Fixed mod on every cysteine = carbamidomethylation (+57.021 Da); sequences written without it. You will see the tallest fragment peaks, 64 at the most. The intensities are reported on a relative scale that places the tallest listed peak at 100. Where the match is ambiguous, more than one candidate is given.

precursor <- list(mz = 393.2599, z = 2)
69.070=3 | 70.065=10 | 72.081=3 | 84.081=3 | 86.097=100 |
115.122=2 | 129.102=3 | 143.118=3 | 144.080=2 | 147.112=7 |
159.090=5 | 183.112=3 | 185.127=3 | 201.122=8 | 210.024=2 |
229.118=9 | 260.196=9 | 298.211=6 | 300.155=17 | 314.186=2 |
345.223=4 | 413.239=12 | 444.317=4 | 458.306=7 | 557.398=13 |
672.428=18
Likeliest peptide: IDLALIK
Est. probability: 50%
Runners-up: IDIALLK, probability 50%
Fragment assignments (best match): 84.081 -> imm K-NH3; 86.097 -> imm L/I; 129.102 -> y1-H2O+; 147.112 -> y1+; 185.127 -> internal-LA; 201.122 -> a2+; 229.118 -> b2+; 260.196 -> y2+; 298.211 -> internal-LAL; 300.155 -> internal-DLA; 413.239 -> b4+; 444.317 -> y4+; 557.398 -> y5+; 672.428 -> y6+

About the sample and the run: Organism(s): Amycolatopsis mediterranei S699. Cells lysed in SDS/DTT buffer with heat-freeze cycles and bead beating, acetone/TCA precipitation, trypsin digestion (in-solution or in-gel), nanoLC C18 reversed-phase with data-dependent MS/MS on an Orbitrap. Experimental condition: material: cells. Proteolytic enzyme: trypsin. Acquisition instrument: Q Exactive.